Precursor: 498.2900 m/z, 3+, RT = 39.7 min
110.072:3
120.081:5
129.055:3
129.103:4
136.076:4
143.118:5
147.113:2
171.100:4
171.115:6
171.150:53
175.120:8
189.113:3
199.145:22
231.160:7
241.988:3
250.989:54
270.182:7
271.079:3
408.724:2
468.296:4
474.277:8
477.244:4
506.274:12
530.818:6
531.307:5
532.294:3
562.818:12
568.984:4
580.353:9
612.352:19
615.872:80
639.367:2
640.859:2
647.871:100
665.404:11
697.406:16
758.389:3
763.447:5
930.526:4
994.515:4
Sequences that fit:
1. VVAVIPRPEPM[Oxidation]LR, fairly confident, 90%
Modifications: oxidation on M11
Elemental formula: C67H117N19O17S
Precursor mass error: -7.6 ppm
Intensity explained: 76%
Cleavages seen: 8 of 12
Protein match: Spindlin interactor and repressor of chromatin-binding protein (SPINDOC, Q9BUA3)
Protein's organism: Homo sapiens
Residues the ladder does not order: P6-R7, P8-E9, P10-L12
Interpreted peaks: 143.118: internal VA-CO; 171.115: internal VA; 171.150: a2+; 175.120: y1+; 199.145: b2+; 270.182: b3+; 468.296: y4-CH4SO+; 474.277: y8-CH4SO++; 506.274: y8++; 530.818: y9-CH4SO++; 532.294: y4+; 562.818: y9++; 580.353: y10-CH4SO++; 612.352: y10++; 615.872: y11-CH4SO++; 647.871: y11++; 665.404: y12-CH4SO++; 697.406: y12++; 758.389: y6+; 994.515: y8-NH3+

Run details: The sample under study is from Homo sapiens. Peptide fragmentation: HCD.